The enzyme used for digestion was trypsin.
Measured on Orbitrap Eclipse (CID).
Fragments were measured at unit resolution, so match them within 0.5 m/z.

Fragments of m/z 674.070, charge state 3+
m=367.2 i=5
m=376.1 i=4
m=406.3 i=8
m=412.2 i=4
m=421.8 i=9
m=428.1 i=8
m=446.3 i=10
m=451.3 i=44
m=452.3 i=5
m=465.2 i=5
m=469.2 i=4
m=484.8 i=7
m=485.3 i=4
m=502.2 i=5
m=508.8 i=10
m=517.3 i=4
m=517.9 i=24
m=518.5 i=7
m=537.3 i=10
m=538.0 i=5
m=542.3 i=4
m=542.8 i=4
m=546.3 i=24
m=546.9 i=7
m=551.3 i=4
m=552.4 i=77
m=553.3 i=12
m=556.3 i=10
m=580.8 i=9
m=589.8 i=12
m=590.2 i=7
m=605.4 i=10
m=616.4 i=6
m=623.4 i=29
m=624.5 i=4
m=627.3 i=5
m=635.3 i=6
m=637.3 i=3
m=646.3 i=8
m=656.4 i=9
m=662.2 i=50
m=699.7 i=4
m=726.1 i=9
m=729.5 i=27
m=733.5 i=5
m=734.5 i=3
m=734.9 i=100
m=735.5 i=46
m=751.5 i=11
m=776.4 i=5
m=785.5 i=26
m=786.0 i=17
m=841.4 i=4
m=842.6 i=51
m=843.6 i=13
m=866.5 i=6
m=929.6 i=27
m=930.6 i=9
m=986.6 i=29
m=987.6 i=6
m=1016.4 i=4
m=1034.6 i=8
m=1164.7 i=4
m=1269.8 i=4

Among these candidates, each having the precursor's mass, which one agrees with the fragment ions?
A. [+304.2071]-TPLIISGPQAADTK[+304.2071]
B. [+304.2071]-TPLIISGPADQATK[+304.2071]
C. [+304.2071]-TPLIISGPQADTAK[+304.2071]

Answer: B
Number of matched b and y ions: 14 for A, 19 for B and 14 for C.

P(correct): 99%
Peak identities:
b1	406.3
b5 2+	421.8
y1	451.3
y1 isotope	452.3
y6 2+	469.2
b7-H2O 2+	484.8
y7-H2O 2+	508.8
y7 2+	517.9
y8-H2O 2+	537.3
b8 2+	542.3
y8 2+	546.3
y2	552.4
y2 isotope	553.3
y9-H2O 2+	580.8
y9 2+	589.8
y3-H2O	605.4
b3	616.4
y3	623.4
y3 isotope	624.5
y10 2+	646.3
b12-H2O 2+	726.1
b4	729.5
y4-H2O	733.5
b12 2+	734.9
y4	751.5
b13-H2O 2+	776.4
b13 2+	785.5
b5	842.6
b5 isotope	843.6
y5	866.5
b6	929.6
b6 isotope	930.6
b7	986.6
b7 isotope	987.6
y7	1034.6
b10	1269.8